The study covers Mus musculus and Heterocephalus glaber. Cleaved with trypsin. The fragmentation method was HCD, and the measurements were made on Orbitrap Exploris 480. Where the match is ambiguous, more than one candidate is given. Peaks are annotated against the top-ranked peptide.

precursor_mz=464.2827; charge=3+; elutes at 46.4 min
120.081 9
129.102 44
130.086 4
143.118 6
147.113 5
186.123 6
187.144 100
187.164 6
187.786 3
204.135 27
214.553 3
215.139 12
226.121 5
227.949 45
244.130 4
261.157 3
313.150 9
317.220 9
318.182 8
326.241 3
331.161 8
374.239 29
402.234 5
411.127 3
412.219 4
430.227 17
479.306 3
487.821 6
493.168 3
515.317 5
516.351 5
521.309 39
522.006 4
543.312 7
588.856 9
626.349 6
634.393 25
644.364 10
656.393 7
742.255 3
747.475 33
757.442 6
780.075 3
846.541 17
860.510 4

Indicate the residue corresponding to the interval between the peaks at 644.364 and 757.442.
Measured gap 113.078 versus residue mass 113.084: a match to leucine or isoleucine (L/I).

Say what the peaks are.
147.113: y1 +K | 204.135: y2 +G | 317.220: y3 +L | 374.239: y4 +G | 521.309: y5 +F | 261.157: y5^2 | 634.393: y6 +L | 747.475: y7 +L | 846.541: y8 +V | 487.821: y9^2 +K | 588.856: y11^2 +SD | 215.139: b2 +TL | 644.364: b6 | 757.442: b7 +L | 129.102: y1-H2O | 130.086: y1-NH3 | 186.123: y2-H2O | 479.306: y9-NH3^2 | 626.349: b6-H2O | 187.144: a2 | 244.130: internal-DK | 313.150: internal-SDK-H2O | 318.182: internal-LFG | 326.241: internal-VLL | 331.161: internal-SDK | 430.227: internal-SDKV | 120.081: imm(F)

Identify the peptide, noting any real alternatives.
{"TLSDKVLLFGLGK": "99%"}